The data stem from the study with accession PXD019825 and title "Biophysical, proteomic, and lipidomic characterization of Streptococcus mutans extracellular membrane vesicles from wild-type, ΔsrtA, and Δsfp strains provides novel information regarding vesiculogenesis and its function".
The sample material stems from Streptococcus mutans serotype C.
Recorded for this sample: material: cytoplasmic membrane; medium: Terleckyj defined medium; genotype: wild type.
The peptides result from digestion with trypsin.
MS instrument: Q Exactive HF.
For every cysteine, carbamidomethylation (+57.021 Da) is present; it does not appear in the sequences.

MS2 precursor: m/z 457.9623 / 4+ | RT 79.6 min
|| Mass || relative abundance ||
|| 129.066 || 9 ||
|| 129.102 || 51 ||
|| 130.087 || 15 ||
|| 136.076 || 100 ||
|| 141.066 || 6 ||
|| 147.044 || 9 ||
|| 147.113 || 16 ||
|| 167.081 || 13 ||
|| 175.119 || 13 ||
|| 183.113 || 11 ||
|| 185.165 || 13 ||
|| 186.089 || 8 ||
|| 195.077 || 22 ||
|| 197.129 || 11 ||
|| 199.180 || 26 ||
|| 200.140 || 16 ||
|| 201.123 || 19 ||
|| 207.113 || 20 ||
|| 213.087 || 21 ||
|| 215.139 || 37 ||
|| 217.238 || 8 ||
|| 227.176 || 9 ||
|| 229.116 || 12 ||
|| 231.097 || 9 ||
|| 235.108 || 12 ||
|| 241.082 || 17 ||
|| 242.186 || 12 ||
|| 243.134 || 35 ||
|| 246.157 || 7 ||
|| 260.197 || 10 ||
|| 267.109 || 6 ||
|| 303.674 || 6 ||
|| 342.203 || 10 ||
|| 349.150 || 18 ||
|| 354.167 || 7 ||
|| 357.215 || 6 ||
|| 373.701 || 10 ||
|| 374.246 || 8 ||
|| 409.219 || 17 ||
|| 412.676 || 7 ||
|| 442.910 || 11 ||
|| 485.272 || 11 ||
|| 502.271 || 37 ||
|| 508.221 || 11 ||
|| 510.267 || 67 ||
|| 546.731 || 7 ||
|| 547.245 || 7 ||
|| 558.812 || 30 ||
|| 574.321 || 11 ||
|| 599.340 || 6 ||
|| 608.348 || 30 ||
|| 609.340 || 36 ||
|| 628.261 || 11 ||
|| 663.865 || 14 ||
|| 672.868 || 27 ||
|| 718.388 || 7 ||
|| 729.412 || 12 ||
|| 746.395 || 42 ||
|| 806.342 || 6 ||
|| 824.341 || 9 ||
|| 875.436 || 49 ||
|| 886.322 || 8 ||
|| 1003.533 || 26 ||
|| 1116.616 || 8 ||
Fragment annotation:
129.10,y1-18
130.09,y1-17
136.08,imm. Y
147.11,y1
207.11,a2
235.11,b2
242.19,y2-18
260.20,y2
349.15,b3
357.22,y3-17
412.68,y7(2+)
485.27,y4-18
574.32,y5
806.34,y7-18
824.34,y7
Peptide: YANLDDTVIPDAENLK and a calcium ion in place of two protons (+37.947 Da), position not fixed by the fragments [low, 40%]; or another sequence or form [low, 60%]
Measured neutral mass: 1827.820 Da